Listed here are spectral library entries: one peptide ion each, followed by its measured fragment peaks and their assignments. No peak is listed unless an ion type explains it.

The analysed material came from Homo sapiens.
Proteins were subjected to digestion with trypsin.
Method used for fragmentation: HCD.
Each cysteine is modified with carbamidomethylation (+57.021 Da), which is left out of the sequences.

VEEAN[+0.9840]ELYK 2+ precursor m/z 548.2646
102.06;242 = E immonium
129.10;286 = y1-H2O
130.09;137 = y1-NH3
136.08;549 = Y immonium
147.11;252 = y1
201.12;1000 = a2
215.14;171 = EL-CO internal
217.08;28 = N[+0.9840]E-CO internal
229.12;608 = b2
241.08;58 = EE-H2O internal
243.13;63 = EL internal
245.08;94 = N[+0.9840]E internal
249.16;105 = LY-CO internal
259.09;72 = EE internal
277.15;27 = LY internal
310.18;214 = y2
358.16;101 = b3
411.19;31 = b4-H2O
423.26;169 = y3
552.30;158 = y4
667.33;284 = y5
738.37;335 = y6
849.41;149 = y7-H2O
867.41;578 = y7
996.45;263 = y8
Certainty: 99%

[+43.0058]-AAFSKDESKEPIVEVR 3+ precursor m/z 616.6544
115.05;187 = b1
120.08;530 = F immonium
158.09;72 = a2
175.12;198 = y1
186.09;156 = b2
274.19;242 = y2
356.72;275 = y6(2+)
403.23;104 = y3
439.25;52 = EPIV internal
460.20;56 = SKDE internal
502.30;391 = y4
568.76;50 = b10(2+)
650.84;48 = y11(2+)
712.43;1000 = y6
714.89;66 = y12(2+)
758.40;76 = y13(2+)
831.94;89 = y14(2+)
841.48;194 = y7
1056.60;60 = y9
1300.66;48 = y11
Certainty: 99%